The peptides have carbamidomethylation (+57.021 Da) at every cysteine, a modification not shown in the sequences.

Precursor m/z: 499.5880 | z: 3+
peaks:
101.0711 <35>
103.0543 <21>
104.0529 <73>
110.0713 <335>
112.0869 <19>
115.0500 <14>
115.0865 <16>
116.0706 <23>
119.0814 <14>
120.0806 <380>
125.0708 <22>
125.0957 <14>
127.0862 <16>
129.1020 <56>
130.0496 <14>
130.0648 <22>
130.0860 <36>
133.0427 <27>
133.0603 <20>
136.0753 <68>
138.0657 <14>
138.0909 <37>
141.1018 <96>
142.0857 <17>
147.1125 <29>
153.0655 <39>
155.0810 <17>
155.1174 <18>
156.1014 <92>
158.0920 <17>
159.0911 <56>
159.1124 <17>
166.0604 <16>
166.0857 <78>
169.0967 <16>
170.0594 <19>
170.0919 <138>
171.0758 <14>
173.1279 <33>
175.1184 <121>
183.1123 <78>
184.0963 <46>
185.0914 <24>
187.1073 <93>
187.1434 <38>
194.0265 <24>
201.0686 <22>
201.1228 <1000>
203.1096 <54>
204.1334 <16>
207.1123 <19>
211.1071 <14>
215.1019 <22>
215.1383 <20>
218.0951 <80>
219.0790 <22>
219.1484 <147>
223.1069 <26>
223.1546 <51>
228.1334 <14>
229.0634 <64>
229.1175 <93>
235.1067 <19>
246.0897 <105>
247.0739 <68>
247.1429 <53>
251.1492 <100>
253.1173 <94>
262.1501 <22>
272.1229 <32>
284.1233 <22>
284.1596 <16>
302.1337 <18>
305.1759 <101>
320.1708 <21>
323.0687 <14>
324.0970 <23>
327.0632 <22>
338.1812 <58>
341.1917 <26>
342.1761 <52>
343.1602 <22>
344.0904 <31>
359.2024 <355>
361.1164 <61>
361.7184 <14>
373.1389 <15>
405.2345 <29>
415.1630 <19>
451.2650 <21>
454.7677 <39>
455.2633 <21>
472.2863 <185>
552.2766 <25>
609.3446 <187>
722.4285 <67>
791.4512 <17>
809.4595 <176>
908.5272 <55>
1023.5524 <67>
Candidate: DLNMDVSLHLPSR 99%
Formula: C63H105N19O21S
Theoretical neutral mass: 1495.7453 Da
Intensity explained: 62%
Bonds covered: 11 of 12
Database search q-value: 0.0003
Protein's organism: Rattus norvegicus
Precursor neutral mass: 1495.742 Da
Order not shown by the fragments: D1-L2
Peak annotations:
175.1184  y(1)+
262.1501  y(2)+
359.2024  y(3)+
472.2863  y(4)+
609.3446  y(5)+
305.1759  y(5)++
722.4285  y(6)+
361.7184  y(6)++
809.4595  y(7)+
405.2345  y(7)++
908.5272  y(8)+
454.7677  y(8)++
1023.5524  y(9)+
229.1175  b(2)+
343.1602  b(3)+
158.0920  y(1)-NH3+
341.1917  y(3)-H2O+
342.1761  y(3)-NH3+
455.2633  y(4)-NH3+
228.1334  y(4)-NH3++
791.4512  y(7)-H2O+
211.1071  b(2)-H2O+
201.1228  a(2)+
159.1124  internal-VS-CO
169.0967  internal-VS-H2O
185.0914  internal-PS
187.1073  internal-VS
215.1019  internal-DV
218.0951  internal-NM-CO
219.0790  internal-MD-CO
223.1546  internal-LH-CO
246.0897  internal-NM
247.0739  internal-MD
251.1492  internal-LH
284.1233  internal-DVS-H2O
302.1337  internal-DVS
320.1708  internal-SLH-H2O
338.1812  internal-SLH
361.1164  internal-NMD
451.2650  internal-SLHL
104.0529  M immonium
110.0713  H immonium
112.0869  R-NH3 immonium

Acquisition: Sample from Rattus norvegicus. Sample details: method: nanoLC-MS/MS, data-dependent acquisition, label-free. The protein sample was treated with trypsin for digestion.